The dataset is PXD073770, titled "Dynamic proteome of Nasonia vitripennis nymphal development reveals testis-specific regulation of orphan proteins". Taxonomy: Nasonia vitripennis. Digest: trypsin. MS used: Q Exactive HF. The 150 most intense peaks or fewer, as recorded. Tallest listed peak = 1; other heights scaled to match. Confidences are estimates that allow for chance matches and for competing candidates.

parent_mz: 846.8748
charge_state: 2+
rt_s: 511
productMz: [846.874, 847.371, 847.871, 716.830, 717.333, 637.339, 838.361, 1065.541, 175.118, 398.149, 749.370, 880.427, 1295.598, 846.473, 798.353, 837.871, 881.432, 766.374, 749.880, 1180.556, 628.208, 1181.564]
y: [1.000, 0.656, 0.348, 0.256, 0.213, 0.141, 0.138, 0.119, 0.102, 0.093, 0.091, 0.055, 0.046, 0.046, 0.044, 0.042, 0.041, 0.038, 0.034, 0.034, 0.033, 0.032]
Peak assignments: y1 175.118 | b3 398.149 | b5 628.208 | y5 637.339 | y12 2+ 716.830 | y12 2+ isotope 717.333 | y6 766.374 | precursor-H2O 2+ 837.871 | precursor-NH3 2+ 838.361 | precursor 2+ 846.874 | precursor 2+ isotope 847.371 | precursor 2+ 2nd isotope 847.871 | y7 880.427 | y7 isotope 881.432 | y9 1065.541 | y10 1180.556 | y10 isotope 1181.564 | y11 1295.598
Peptide matches:
- MEHDDGKNEPEHVR	99%
Modified residues: none
Molecular formula: C68H105N23O26S
Intensity explained: 94%
Cleavages seen: 8 of 13
Protein's organism: Nasonia vitripennis
Measured neutral mass: 1691.735 Da
Stretches of unproven order: M1-E2, G6-K7, P10-V13